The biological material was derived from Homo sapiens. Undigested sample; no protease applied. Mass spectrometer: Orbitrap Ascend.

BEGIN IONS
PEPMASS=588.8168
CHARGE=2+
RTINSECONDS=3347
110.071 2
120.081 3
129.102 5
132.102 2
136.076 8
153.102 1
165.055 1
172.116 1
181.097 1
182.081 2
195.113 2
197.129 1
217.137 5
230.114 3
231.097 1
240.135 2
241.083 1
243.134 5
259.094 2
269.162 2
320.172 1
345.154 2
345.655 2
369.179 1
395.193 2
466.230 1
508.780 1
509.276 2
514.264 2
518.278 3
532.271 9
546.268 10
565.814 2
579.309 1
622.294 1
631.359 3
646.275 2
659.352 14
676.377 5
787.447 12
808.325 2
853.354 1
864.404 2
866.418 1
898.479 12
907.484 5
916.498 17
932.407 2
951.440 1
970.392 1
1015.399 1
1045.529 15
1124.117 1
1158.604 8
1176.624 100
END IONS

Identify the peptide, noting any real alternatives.
RYPEIKEEL
Reliability: 0.99

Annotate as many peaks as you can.
y1+ 132.102, imm Y 136.076, y2-H2O+ 243.134, b2+ 320.172, b8-H2O++ 514.264, y4+ 518.278, b4+ 546.268, a5+ 631.359, b5+ 659.352, b6+ 787.447, b7-H2O+ 898.479, b7+ 916.498, b8+ 1045.529, prec+ 1176.624

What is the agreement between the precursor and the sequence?
The theoretical m/z is 588.8166, which gives an error of +0.3 ppm.

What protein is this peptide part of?
Epithelial sodium channel subunit alpha (SCNN1A, P37088), residues 139 to 147.

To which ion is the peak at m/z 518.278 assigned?
The ion y4+ accounts for m/z 518.278: the last 4 residues (KEEL), charge 1+.

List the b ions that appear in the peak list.
b2, b4, b5, b6, b7 and b8.